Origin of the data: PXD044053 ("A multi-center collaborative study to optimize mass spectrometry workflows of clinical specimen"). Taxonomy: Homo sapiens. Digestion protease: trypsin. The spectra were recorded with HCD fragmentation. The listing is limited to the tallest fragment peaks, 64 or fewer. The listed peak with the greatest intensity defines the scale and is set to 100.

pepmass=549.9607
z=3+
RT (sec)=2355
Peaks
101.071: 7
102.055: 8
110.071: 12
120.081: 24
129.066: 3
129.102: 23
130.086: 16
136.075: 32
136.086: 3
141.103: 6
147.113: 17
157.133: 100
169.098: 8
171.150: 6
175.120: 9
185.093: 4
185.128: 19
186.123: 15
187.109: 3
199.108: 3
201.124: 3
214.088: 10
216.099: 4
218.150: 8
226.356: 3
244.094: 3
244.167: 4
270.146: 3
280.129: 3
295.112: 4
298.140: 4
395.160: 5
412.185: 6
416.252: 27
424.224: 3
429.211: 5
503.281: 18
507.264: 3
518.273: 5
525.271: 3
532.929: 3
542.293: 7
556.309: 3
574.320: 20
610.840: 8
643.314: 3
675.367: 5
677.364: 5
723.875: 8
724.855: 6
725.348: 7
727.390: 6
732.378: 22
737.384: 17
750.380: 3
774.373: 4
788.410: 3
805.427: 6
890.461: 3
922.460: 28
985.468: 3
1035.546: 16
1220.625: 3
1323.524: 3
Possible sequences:
1. AINEK(cam)LGQYASPTAK [0.90]
Mods: carbamidomethylation on K5
Error: -1.5 ppm
Bonds covered: 11 of 14
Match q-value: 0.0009
Identified fragments:
147.113 → y1
218.150 → y2
416.252 → y4
503.281 → y5
574.320 → y6
737.384 → y7
922.460 → y9
1035.546 → y10
518.273 → y10²⁺
610.840 → y11²⁺
675.367 → y12²⁺
732.378 → y13²⁺
185.128 → b2
129.102 → y1-H2O
130.086 → y1-NH3
201.124 → y2-NH3
556.309 → y6-H2O
424.224 → y8-H2O²⁺
723.875 → y13-NH3²⁺
157.133 → a2
185.093 → SP internal
199.108 → PT internal
216.099 → NE-CO internal
244.094 → NE internal
270.146 → PTA internal
429.211 → NEK(cam) internal
542.293 → INEK(cam) internal
101.071 → imm Q
102.055 → imm E
136.075 → imm Y